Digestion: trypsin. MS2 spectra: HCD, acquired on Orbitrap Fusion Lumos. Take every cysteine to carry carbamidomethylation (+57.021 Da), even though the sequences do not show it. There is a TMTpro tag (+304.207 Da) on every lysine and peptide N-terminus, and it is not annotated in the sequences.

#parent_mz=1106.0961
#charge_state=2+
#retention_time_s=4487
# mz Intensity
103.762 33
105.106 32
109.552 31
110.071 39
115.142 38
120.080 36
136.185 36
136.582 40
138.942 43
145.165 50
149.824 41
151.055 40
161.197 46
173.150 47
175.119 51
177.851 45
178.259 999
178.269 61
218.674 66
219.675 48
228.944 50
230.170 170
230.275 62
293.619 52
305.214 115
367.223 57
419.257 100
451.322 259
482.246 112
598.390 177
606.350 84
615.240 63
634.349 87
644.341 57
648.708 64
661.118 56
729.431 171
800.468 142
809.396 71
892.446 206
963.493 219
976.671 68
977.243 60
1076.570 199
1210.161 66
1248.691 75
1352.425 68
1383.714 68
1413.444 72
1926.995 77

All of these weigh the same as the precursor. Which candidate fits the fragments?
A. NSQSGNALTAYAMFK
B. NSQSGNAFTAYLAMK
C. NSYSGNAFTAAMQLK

Option A, NSQSGNALTAYAMFK. b and y ions with a match: 10 for A, 6 for B and 2 for C.

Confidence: 99%
Ions assigned: 451.322 y1, 598.390 y2, 729.431 y3, 800.468 y4, 1248.691 y8, 419.257 b1, 634.349 b3, 892.446 b6, 963.493 b7, 1076.570 b8, 606.350 a3, 120.080 Imm-F, 305.214 cleaved tag